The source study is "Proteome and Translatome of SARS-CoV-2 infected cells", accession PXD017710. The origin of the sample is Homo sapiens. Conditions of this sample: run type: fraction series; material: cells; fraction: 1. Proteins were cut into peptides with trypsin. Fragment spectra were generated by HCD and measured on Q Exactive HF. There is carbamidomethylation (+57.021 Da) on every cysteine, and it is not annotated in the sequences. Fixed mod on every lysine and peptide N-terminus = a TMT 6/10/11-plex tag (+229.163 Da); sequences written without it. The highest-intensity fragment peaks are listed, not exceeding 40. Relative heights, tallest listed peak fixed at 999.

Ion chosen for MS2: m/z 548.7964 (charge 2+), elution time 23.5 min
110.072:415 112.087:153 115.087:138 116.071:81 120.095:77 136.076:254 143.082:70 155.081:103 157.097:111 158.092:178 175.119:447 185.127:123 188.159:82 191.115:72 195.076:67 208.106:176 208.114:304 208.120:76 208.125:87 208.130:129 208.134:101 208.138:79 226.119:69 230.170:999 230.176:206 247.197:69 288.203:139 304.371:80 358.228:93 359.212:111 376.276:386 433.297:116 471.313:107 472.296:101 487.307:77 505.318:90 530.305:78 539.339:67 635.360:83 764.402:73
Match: ELYESAR
Posterior probability: 0.95
Modified residues: only the fixed ones; Calculated mass: 1095.5763 Da; Error: +1.7 ppm; Intensity explained: 38%; Cleavages seen: 5 of 6; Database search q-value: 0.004; Stretches of unproven order: S5-A6
Fragment ions: {"Imm-R-NH3": 112.087, "Imm-Y": 136.076, "y1-NH3": 158.092, "y1": 175.119, "cleaved tag": 230.170, "b1": 359.212, "b2": 472.296, "b3": 635.360, "b4": 764.402}